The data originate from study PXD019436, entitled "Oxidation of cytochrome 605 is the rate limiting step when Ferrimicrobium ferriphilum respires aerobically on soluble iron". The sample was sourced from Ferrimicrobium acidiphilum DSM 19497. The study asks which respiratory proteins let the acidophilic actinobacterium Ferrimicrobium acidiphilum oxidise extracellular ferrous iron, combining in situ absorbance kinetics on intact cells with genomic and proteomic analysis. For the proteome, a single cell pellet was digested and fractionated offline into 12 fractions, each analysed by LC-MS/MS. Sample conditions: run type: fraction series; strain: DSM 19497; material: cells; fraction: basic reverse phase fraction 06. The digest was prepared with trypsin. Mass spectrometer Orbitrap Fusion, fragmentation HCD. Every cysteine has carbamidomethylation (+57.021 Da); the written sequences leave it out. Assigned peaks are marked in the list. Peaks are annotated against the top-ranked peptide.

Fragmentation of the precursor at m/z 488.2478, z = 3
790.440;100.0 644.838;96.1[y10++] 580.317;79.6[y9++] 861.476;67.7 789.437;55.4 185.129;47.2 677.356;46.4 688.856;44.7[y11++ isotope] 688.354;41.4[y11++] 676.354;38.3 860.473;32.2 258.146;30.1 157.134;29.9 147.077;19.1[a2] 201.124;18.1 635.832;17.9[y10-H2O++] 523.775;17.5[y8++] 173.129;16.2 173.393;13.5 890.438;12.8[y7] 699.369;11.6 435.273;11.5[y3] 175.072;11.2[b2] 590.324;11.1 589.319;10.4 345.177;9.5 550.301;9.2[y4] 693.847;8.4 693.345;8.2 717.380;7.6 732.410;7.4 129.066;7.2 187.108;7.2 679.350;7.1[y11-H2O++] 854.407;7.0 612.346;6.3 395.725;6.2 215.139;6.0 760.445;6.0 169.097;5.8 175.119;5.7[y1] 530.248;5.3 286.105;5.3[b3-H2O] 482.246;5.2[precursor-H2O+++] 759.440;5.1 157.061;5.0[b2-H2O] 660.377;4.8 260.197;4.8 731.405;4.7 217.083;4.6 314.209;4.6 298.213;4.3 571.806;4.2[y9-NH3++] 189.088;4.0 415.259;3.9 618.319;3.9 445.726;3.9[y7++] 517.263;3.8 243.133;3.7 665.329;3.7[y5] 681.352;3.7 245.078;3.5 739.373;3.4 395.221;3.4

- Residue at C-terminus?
  R = arginine.

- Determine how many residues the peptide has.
  A total of 12 residues.

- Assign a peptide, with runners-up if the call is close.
  1) SSEIRPQDDLFR, probability 99%

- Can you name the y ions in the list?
  y1, y3, y4, y5, y7, y8, y9, y10 and y11.

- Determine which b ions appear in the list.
  b2.

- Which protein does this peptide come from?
  Neutral endopeptidase (pepO, A0A0D8FS07), residues 13 to 24.